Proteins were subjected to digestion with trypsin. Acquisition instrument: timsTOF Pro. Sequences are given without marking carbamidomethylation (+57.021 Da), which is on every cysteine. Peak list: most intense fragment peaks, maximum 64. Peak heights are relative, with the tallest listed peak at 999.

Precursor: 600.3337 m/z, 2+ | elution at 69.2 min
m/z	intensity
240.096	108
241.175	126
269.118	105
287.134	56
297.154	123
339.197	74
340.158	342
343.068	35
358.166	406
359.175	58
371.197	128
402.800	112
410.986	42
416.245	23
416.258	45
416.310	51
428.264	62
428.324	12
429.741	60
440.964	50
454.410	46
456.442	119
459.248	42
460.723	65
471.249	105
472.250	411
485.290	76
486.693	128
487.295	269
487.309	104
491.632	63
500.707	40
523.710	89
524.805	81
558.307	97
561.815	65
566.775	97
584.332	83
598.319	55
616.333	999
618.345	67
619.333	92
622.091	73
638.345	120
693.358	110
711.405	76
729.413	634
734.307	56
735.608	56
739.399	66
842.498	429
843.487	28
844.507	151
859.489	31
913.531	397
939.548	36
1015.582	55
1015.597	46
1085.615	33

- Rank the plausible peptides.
  [Carbamyl]-AATALLEAGLAR
Estimated confidence: high, 85%
Alternative assignments: none

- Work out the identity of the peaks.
  416.258	y4
487.295	y5
616.333	y6
729.413	y7
842.498	y8
913.531	y9
1085.615	y11
287.134	b3
358.166	b4
471.249	b5
584.332	b6
598.319	y6-H2O
711.405	y7-H2O
269.118	b3-H2O
340.158	b4-H2O

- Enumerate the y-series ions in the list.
  y4, y5, y6, y7, y8, y9 and y11.

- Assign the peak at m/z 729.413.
  m/z 729.413 is identified as y7, representing the last 7 residues (LEAGLAR), charge 1+.

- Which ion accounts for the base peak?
  Peak m/z 616.333 -> y6: the last 6 residues (EAGLAR), charge 1+.